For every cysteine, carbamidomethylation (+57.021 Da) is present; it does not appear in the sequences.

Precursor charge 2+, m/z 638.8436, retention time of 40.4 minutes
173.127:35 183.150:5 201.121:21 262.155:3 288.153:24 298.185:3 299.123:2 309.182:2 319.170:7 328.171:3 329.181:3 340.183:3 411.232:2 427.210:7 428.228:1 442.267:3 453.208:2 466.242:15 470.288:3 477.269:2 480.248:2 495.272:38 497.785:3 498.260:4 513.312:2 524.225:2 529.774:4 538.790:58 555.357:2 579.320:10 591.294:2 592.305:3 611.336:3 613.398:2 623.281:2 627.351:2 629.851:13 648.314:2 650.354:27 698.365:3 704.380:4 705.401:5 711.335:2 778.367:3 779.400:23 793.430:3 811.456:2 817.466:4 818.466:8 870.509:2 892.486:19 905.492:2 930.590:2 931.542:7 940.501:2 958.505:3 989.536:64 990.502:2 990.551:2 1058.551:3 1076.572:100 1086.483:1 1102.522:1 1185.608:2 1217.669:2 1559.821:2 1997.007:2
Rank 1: TVSPLEALFGSR [99%]
Theoretical neutral mass: 1275.6823 Da
Matched intensity: 81%
Cleavages seen: 9 of 11
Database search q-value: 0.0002
Observed mass: 1275.673 Da
Assignments: 262.155 = y2, 319.170 = y3, 466.242 = y4, 579.320 = y5, 650.354 = y6, 779.400 = y7, 892.486 = y8, 989.536 = y9, 495.272 = y9++, 1076.572 = y10, 538.790 = y10++, 201.121 = b2, 288.153 = b3, 698.365 = b7, 811.456 = b8, 958.505 = b9, 1058.551 = y10-H2O, 529.774 = y10-H2O++, 793.430 = b8-H2O, 940.501 = b9-H2O, 173.127 = a2, 629.851 = p-H2O++, 340.183 = PLE internal, 427.210 = SPLE internal, 990.551 = y9 iso1

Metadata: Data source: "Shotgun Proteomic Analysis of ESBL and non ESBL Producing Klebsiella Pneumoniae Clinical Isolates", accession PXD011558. Sample origin: Klebsiella pneumoniae subsp. pneumoniae KP5-1. Enzyme: trypsin. Mass spectrometer used: TripleTOF 5600.